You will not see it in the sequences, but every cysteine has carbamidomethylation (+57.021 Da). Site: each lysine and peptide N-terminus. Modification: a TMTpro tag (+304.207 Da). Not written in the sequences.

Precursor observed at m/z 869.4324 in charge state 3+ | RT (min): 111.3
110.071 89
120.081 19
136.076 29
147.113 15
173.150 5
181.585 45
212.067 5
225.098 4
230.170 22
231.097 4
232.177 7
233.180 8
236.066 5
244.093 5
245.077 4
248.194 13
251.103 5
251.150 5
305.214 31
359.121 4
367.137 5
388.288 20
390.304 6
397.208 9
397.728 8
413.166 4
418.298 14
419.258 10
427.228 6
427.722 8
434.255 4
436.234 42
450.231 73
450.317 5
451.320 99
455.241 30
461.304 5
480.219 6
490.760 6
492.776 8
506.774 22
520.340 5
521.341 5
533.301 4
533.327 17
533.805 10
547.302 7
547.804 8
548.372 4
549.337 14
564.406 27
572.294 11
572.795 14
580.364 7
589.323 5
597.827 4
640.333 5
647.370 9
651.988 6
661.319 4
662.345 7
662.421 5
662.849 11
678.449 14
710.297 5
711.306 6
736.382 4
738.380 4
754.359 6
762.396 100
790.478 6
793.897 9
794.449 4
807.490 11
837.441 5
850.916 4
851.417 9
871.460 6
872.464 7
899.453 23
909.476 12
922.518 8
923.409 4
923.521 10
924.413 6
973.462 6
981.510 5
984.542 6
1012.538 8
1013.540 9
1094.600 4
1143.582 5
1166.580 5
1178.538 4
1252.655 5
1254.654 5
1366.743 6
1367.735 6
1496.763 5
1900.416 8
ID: IDNDHLMIS[Phospho]NFDENIK
Probability: 99%
Could also be: n/a
Mods: phosphorylation on S9 | Monoisotopic mass: 2605.2745 Da | Mass error: +0.4 ppm | Intensity explained: 54% | From protein: Uncharacterized protein (PF3D7_1464500, Q8IKJ2) | Location: 1187-1202 | Protein's organism: Plasmodium falciparum
Assignments:
451.320	y1
564.406	y2
678.449	y3
807.490	y4
922.518	y5
418.298	b1
533.327	b2
647.370	b3
762.396	b4
899.453	b5
450.231	b5(2+)
1012.538	b6
506.774	b6(2+)
1143.582	b7
572.294	b7(2+)
1252.655	y8-H3PO4
1496.763	y10-H3PO4
793.897	b11-H3PO4(2+)
851.417	b12-H3PO4(2+)
390.304	a1
871.460	a5
984.542	a6
244.093	int(EN)
245.077	int(DE)
251.150	int(HL)
359.121	int(DEN)
367.137	int(NDH)
480.219	int(NDHL)
110.071	imm H
120.081	imm F
305.214	intact tag
572.795	b7(2+)+i
1013.540	b6+i

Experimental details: Organism(s): Plasmodium falciparum 3D7. Sample conditions: strain: 3D7; material: schizonts; treatment: compound 2 for 2 h then washout for 15 min; extract: phosphopeptides (SMOAC TiO2 and Fe-NTA), high pH reversed-phase fraction; tmt mix: PKG-GFP control, pkg T695A and pkg T695E lines (rapamycin treated), 3 biological x 2 technical replicates; fraction: 4. Digest: trypsin. The measurements used Orbitrap Eclipse as the mass spectrometer and HCD for fragmentation.